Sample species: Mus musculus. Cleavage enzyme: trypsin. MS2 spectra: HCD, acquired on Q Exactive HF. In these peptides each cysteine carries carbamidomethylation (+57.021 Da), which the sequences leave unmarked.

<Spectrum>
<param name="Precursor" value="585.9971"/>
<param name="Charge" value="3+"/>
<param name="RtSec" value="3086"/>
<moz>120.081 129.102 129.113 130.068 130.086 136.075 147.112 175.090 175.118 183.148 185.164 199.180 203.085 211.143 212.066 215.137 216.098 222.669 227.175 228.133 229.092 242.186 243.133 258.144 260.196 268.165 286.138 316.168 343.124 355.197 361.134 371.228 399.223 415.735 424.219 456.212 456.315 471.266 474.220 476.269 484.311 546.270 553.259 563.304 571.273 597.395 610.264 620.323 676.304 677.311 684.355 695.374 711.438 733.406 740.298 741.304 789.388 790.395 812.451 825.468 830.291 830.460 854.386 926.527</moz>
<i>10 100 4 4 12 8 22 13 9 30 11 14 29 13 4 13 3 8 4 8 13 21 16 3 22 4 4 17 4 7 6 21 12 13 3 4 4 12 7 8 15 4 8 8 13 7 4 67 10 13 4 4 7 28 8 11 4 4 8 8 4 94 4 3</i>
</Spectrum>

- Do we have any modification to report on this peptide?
  No, none.

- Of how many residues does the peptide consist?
  It has 16 residues.

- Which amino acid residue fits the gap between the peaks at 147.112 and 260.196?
  Taking the difference yields 113.084, in agreement with leucine or isoleucine (L/I), residue mass 113.084.

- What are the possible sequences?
  LKEIINNTPLGSSELK
P(correct): 99%

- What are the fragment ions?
  129.102: y1-H2O | 130.086: y1-NH3 | 147.112: y1 | 183.148: internal PL-CO | 199.180: internal II-CO | 211.143: internal PL | 215.137: internal EI-CO | 216.098: internal NT | 227.175: internal II | 228.133: internal IN | 229.092: internal NN | 242.186: b2 | 243.133: internal EI | 258.144: internal KE | 260.196: y2 | 268.165: internal PLG | 355.197: internal PLGS | 361.134: internal GSSE | 371.228: b3 | 415.735: y8^2 | 456.315: a4 | 476.269: y4 | 484.311: b4 | 546.270: y5-NH3 | 563.304: y5 | 571.273: internal PLGSSE | 597.395: b5 | 620.323: y6 | 711.438: b6 | 733.406: y7 | 812.451: y8-H2O | 830.460: y8 | 926.527: b8

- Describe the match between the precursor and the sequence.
  Using the theoretical m/z of 585.9999, one obtains an error of -4.7 ppm.